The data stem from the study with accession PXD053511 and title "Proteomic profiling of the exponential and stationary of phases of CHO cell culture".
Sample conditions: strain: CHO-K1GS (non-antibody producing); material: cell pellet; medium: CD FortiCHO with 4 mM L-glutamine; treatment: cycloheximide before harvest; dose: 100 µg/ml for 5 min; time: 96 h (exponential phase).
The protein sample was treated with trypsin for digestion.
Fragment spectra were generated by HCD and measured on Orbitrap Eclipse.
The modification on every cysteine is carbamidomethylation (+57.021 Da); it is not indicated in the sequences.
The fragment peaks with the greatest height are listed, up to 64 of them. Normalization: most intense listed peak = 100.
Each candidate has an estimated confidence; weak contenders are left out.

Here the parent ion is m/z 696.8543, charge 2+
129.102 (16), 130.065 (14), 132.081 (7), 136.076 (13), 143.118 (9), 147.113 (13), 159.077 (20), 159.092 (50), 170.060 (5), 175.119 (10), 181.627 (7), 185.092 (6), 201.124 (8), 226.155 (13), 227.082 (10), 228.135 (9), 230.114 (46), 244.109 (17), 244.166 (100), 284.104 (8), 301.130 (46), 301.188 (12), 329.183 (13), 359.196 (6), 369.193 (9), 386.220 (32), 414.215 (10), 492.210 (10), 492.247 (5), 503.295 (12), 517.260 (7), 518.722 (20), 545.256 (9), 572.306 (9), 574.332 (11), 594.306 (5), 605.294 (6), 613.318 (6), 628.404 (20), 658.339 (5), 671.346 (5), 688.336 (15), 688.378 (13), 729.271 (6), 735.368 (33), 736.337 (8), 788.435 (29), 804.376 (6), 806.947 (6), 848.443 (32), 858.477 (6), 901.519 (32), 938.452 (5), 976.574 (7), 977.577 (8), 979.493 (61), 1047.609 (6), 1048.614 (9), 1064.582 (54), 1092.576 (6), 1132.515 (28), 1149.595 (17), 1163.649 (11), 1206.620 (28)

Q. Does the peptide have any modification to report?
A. No, there is none to report.

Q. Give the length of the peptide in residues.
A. Peptide length = 12 residues.

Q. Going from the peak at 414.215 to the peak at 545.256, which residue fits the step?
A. Delta = 131.041; match: methionine (M) (residue mass 131.040).

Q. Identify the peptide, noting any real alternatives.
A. WGGIMIYNVDPK
Assignment confidence: 99%

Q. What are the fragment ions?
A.
129.102  y1-H2O
136.076  immonium Y
147.113  y1
159.092  immonium W
226.155  y2-H2O
228.135  internal GGI
244.109  b2
244.166  y2
301.130  b3
359.196  y3
386.220  a4
414.215  b4
492.210  internal YNVD
517.260  a5
545.256  b5
572.306  y5
658.339  b6
688.336  p-NH3++
735.368  y6
979.493  y8
1092.576  y9
1132.515  b10-NH3
1149.595  y10
1206.620  y11

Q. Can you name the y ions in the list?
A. y1, y2, y3, y5, y6, y8, y9, y10 and y11.